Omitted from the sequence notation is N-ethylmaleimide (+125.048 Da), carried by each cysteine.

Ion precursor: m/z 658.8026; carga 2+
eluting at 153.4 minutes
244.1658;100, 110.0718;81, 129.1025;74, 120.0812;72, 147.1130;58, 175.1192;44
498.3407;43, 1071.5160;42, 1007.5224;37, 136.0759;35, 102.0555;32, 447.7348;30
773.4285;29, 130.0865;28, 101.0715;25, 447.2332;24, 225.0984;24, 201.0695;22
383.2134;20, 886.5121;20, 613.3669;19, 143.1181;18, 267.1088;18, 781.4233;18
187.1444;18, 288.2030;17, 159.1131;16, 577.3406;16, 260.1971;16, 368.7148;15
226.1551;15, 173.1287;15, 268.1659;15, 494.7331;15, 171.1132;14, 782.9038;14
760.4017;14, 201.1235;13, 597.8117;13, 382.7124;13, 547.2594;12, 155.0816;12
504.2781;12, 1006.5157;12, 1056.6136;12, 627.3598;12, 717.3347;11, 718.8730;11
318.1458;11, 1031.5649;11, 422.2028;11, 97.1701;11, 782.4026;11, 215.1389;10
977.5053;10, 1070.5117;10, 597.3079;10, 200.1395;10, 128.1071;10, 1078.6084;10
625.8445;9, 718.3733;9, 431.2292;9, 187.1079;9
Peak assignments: 175.1192: y1 +R | 288.2030: y2 +L | 498.3407: y4 +PL | 613.3669: y5 +D | 760.4017: y6 +M(ox) | 494.7331: y7++ +C | 101.0715: a1 | 102.0555: Imm-E
Likeliest peptide: QAECM(ox)DPLLR (90%)
Elemental formula: C54H89N15O19S2 | Error: +0.4 ppm | Explained intensity: 15% | Cleavages seen: 6 of 9 | Observed mass: 1315.591 Da

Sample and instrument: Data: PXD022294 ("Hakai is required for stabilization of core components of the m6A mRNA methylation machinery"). Sample organism: Drosophila melanogaster. Sample conditions: strain: S2R+; material: cells; genotype: control knockdown (lacZ dsRNA). The proteins underwent trypsin digestion. The peptide ions were fragmented by HCD; the mass spectrometer was Q Exactive Plus.